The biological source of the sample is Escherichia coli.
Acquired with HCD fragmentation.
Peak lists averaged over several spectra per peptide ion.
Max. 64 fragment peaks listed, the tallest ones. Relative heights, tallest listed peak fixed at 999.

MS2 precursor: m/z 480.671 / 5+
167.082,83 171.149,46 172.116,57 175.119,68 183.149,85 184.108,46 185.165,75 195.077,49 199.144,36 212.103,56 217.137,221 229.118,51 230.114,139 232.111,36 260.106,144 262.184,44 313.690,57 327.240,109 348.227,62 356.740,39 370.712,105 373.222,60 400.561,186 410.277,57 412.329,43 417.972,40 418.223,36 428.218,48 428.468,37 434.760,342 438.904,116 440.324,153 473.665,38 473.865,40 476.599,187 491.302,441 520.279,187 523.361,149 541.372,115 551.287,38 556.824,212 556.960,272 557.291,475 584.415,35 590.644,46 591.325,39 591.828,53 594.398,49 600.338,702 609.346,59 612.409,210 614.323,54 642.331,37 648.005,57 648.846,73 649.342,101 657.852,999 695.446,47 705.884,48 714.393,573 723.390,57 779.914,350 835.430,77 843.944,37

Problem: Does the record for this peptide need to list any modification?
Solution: No, none.

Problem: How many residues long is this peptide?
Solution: Residue count: 21.

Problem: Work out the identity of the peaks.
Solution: 175.119 is y_1, 373.222 is y_3, 313.690 is y_5^2, 370.712 is y_6^2, 434.760 is y_7^2, 491.302 is y_8^2, 556.824 is y_9^2, 600.338 is y_10^2, 400.561 is y_10^3, 657.852 is y_11^2, 438.904 is y_11^3, 714.393 is y_12^2, 476.599 is y_12^3, 779.914 is y_13^2, 520.279 is y_13^3, 843.944 is y_14^2, 327.240 is b_3, 440.324 is b_4, 541.372 is b_5, 612.409 is b_6, 609.346 is y_5-NH3, 723.390 is y_6-NH3, 648.846 is y_11-H2O^2, 649.342 is y_11-NH3^2, 705.884 is y_12-NH3^2, 835.430 is y_14-NH3^2, 523.361 is b_5-H2O, 262.184 is b_5-H2O^2, 594.398 is b_6-H2O, 695.446 is b_7-H2O, 348.227 is b_7-H2O^2, 591.828 is b_11-H2O^2, 412.329 is a_4, 584.415 is a_6, 171.149 is VV-CO internal, 184.108 is NP-CO internal, 199.144 is VV internal, 212.103 is NP internal, 229.118 is LD internal, 230.114 is TQ internal, 232.111 is QM-CO internal, 260.106 is QM internal

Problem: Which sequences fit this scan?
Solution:
#1 KVVITATQMLDSMIKNPRPTR	high, 99%

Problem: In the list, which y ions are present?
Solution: y1, y3, y5, y6, y7, y8, y9, y10, y11, y12, y13 and y14.

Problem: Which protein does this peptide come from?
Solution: Pyruvate kinase I (pykF, P0AD61), residues 272 to 292.